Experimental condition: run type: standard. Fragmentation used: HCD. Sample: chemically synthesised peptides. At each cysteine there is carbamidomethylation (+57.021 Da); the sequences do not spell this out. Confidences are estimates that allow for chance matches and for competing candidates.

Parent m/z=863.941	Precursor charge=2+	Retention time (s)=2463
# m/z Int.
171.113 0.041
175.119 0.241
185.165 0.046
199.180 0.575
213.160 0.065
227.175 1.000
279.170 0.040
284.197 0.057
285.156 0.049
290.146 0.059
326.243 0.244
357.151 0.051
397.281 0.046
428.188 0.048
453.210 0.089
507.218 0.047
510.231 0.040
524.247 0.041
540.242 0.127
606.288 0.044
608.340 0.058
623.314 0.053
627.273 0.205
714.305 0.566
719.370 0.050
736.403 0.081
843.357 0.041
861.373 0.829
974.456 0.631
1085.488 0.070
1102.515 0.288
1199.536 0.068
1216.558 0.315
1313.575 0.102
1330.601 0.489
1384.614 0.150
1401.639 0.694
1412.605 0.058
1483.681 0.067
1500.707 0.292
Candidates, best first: {"ILVANNQLFSSSYDR": "99%"}
Modified residues: none
Chemical formula: C76H119N21O25
Share of listed intensity explained: 95%
Bond coverage: 13 of 14
Order not shown by the fragments: none
Annotated peaks: internal VA at 171.113; y1 at 175.119; internal LV-28 at 185.165; a2 at 199.180; internal LV at 213.160; b2 at 227.175; internal LVA at 284.197; internal VAN at 285.156; y2 at 290.146; b3 at 326.243; internal NNQ at 357.151; b4 at 397.281; internal ANNQ at 428.188; y3 at 453.210; y4 at 540.242; b6-17 at 608.340; y5 at 627.273; y6 at 714.305; b7-17 at 736.403; y7-18 at 843.357; y7 at 861.373; y8 at 974.456; y9-17 at 1085.488; y9 at 1102.515; y10-17 at 1199.536; y10 at 1216.558; y11-17 at 1313.575; y11 at 1330.601; y12-17 at 1384.614; y12 at 1401.639; y13-17 at 1483.681; y13 at 1500.707